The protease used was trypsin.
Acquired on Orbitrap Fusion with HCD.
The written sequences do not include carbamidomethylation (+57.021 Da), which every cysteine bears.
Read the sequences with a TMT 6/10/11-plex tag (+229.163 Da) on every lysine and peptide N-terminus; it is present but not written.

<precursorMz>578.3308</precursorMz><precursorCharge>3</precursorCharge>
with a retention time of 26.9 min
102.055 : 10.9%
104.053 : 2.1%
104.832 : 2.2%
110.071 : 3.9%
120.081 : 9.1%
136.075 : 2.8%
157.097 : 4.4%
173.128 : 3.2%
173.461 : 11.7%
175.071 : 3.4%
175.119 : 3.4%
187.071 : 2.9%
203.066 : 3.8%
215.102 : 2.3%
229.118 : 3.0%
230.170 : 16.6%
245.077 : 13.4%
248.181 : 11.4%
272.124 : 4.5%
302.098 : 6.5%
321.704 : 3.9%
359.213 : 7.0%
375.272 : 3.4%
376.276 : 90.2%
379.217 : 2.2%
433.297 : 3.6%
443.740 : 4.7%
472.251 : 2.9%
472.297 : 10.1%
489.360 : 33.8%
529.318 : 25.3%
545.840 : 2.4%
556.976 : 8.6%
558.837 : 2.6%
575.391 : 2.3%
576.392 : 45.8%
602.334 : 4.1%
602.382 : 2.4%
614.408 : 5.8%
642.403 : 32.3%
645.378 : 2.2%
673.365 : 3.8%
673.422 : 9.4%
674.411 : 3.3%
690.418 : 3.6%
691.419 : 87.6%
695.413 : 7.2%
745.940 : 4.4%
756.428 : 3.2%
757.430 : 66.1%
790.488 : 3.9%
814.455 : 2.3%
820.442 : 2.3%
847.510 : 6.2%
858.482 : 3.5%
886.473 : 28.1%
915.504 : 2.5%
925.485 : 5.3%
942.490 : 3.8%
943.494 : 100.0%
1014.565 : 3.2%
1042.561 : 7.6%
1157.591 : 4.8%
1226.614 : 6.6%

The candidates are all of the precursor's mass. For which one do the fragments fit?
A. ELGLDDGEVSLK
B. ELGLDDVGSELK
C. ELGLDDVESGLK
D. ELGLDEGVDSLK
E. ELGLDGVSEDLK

D, which is ELGLDEGVDSLK. Ion matches (b and y): 9 for A, 7 for B, 7 for C, 15 for D and 8 for E.

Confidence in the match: 99%
Assigned peaks: 102.055: E immonium, 157.097: internal GV, 175.071: internal DS-CO, 187.071: internal EG, 203.066: internal DS, 215.102: internal VD, 229.118: internal LD, 230.170: whole tag, 245.077: internal DE, 272.124: internal GVD, 302.098: internal DEG, 359.213: b1+, 376.276: y1+, 472.297: b2+, 489.360: y2+, 529.318: b3+, 576.392: y3+, 614.408: a4+, 642.403: b4+, 691.419: y4+, 757.430: b5+, 790.488: y5+, 847.510: y6+, 858.482: a6+, 886.473: b6+, 915.504: a7+, 925.485: b7-H2O+, 943.494: b7+, 1014.565: a8+, 1042.561: b8+, 1157.591: b9+, 1226.614: b10-H2O+